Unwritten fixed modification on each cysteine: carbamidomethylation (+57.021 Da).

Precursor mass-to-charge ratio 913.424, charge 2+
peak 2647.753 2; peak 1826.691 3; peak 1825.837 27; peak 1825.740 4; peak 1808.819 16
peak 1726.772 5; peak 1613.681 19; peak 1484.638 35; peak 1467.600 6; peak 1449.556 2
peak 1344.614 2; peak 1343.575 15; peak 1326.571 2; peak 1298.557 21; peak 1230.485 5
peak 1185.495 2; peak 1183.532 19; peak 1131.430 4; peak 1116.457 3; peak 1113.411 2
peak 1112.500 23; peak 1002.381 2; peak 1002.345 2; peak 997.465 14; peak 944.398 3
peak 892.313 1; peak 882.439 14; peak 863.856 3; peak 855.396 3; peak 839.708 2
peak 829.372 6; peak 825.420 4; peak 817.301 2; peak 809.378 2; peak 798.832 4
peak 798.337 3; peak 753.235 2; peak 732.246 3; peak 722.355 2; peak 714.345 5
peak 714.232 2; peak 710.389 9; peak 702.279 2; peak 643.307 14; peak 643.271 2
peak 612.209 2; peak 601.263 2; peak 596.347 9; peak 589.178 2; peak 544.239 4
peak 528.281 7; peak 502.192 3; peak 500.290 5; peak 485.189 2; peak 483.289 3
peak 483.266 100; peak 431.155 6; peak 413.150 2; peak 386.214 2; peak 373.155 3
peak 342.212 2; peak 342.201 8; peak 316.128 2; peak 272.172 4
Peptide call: VIEWDADDGDNIPNPR
Confidence: high
Modifications: none | Chemical formula: C78H116N22O29 | Theoretical neutral mass: 1824.8279 Da | Bonds covered: 14 of 15 | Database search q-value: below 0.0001 | Protein: Uncharacterized protein LOC122135912 isoform X1 (LOC122135912, A0A9Q9VYF0) | Location: 432-447 | Precursor neutral mass: 1824.833 Da | Order taken from the database: P15-R16
Assignments:
| m/z | ion |
|---|---|
| 272.172 | y2 |
| 316.128 | internal EW |
| 342.201 | b3 |
| 386.214 | y3 |
| 431.155 | internal EWD |
| 483.266 | y4 |
| 500.290 | a4 |
| 502.192 | internal EWDA |
| 528.281 | b4 |
| 544.239 | internal IEWD |
| 596.347 | y5 |
| 643.307 | b5 |
| 710.389 | y6 |
| 714.345 | b6 |
| 798.337 | y14-H2O++ |
| 798.832 | y14-NH3++ |
| 825.420 | y7 |
| 829.372 | b7 |
| 882.439 | y8 |
| 944.398 | b8 |
| 997.465 | y9 |
| 1112.500 | y10 |
| 1116.457 | b10 |
| 1183.532 | y11 |
| 1230.485 | b11 |
| 1298.557 | y12 |
| 1343.575 | b12 |
| 1467.600 | y13-NH3 |
| 1484.638 | y13 |
| 1613.681 | y14 |
| 1726.772 | y15 |
| 1825.837 | prec |

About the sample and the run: Digestion was done with trypsin. MS used: timsTOF Pro.